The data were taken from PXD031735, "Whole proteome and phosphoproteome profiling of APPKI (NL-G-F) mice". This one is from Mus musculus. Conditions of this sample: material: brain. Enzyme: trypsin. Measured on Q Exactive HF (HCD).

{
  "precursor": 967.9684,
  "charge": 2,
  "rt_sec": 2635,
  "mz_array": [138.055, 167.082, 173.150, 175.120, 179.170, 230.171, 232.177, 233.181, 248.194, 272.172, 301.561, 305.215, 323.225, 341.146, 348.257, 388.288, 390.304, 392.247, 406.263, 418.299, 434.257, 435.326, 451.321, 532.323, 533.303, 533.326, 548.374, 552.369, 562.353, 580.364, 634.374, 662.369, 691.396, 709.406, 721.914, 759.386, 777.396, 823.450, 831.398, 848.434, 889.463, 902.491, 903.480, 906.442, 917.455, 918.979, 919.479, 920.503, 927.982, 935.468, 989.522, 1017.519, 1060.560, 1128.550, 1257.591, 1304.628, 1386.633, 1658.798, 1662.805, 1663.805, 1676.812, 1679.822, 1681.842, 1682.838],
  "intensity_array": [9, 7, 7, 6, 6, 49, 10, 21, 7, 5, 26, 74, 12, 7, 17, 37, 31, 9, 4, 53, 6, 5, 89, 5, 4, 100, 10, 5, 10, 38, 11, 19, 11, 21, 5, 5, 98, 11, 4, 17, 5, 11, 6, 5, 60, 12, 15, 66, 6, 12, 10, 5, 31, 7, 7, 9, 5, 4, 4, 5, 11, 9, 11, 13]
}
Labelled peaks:
| m/z | ion |
|---|---|
| 305.215 | cleaved tag |
| 341.146 | int(PNE) |
| 390.304 | a1 |
| 418.299 | b1 |
| 451.321 | y1 |
| 533.326 | b2 |
| 562.353 | y2-18 |
| 580.364 | y2 |
| 634.374 | a3 |
| 662.369 | b3 |
| 691.396 | y3-18 |
| 709.406 | y3 |
| 759.386 | b4-18 |
| 777.396 | b4 |
| 823.450 | y4 |
| 848.434 | b5 |
| 902.491 | y5-18 |
| 903.480 | y5-17 |
| 917.455 | b6-98 |
| 918.979 | precursor-98^2 |
| 919.479 | precursor-98^2+i |
| 920.503 | y5 |
| 989.522 | y6-98 |
| 1060.560 | y7-98 |
| 1128.550 | b8-98 |
| 1257.591 | b9-98 |
| 1304.628 | y9-98 |
| 1386.633 | b10-98 |
Call: (tmtpro)-LDEDAS(ph)PNEEK(tmtpro) - 99%
Mods: a TMTpro tag on the N-terminus, phosphorylation on S6 and a TMTpro tag on K11
Precursor mass error: +2.9 ppm
Share of listed intensity explained: 69%
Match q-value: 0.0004
Measured neutral mass: 1933.922 Da